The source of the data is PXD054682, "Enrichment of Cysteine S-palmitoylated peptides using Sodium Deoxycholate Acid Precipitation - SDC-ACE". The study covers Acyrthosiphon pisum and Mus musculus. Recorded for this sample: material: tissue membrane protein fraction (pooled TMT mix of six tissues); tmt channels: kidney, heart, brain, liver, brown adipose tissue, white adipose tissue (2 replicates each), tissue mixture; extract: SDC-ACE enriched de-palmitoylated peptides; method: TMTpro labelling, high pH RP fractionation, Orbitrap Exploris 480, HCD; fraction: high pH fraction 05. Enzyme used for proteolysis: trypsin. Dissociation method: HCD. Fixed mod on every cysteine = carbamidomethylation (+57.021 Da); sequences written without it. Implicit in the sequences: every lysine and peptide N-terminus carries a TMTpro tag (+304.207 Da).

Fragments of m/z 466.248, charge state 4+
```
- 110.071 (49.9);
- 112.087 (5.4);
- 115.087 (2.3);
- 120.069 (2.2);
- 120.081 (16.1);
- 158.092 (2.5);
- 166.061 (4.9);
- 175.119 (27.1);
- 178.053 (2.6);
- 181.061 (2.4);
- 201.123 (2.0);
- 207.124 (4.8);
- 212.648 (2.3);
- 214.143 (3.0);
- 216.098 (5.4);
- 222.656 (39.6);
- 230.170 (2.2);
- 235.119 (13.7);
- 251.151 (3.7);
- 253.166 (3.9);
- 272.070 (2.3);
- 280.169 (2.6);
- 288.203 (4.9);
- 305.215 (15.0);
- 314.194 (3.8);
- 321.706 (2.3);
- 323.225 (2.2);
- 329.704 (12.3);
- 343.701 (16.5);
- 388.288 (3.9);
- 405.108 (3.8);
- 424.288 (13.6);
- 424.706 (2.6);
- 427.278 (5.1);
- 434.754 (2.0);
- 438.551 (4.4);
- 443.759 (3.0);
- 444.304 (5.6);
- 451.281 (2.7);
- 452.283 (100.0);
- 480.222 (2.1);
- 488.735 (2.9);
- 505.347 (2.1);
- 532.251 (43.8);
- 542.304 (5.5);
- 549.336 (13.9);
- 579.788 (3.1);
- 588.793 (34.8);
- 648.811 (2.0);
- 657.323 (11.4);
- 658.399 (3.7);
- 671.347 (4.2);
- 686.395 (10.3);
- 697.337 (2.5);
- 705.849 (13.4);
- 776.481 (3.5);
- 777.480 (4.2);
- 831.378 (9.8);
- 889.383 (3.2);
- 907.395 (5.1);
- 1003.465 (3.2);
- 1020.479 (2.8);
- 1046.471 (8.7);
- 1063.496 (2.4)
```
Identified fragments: 175.119 y(1) | 444.304 y(3) | 222.656 y(3)^2 | 280.169 y(4)^2 | 424.706 y(6)^2 | 488.735 y(7)^2 | 1063.496 y(8) | 532.251 y(8)^2 | 588.793 y(9)^2 | 657.323 y(10)^2 | 438.551 y(10)^3 | 705.849 y(11)^2 | 452.283 b(1) | 549.336 b(2) | 686.395 b(3) | 343.701 b(3)^2 | 443.759 b(5)^2 | 158.092 y(1)-NH3 | 314.194 y(2)-NH3 | 427.278 y(3)-NH3 | 214.143 y(3)-NH3^2 | 542.304 y(4)-NH3 | 671.347 y(5)-NH3 | 831.378 y(6)-NH3 | 480.222 y(7)-NH3^2 | 1046.471 y(8)-NH3 | 579.788 y(9)-H2O^2 | 648.811 y(10)-NH3^2 | 697.337 y(11)-NH3^2 | 434.754 b(5)-H2O^2 | 424.288 a(1) | 658.399 a(3) | 201.123 int IS | 207.124 int PH-CO | 216.098 int SQ | 235.119 int PH | 251.151 int HI | 405.108 int CED | 110.071 imm H | 112.087 imm R-NH3 | 120.081 imm F | 305.215 intact tag
Assignment: FPHISQCEDLRR
Conf.: near certain, 99%
Not ruled out: none close
Modifications: only the fixed ones
Formula: C74[13C]7H129N23[15N]2O23S
Backbone bonds with an ion: 9 of 11
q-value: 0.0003
From protein: G protein-coupled receptor kinase 5 (Grk5, Q8VEB1)
Species: Mus musculus
Measured neutral mass: 1860.963 Da
Residues whose order the peaks leave open: C7-E8, L10-R11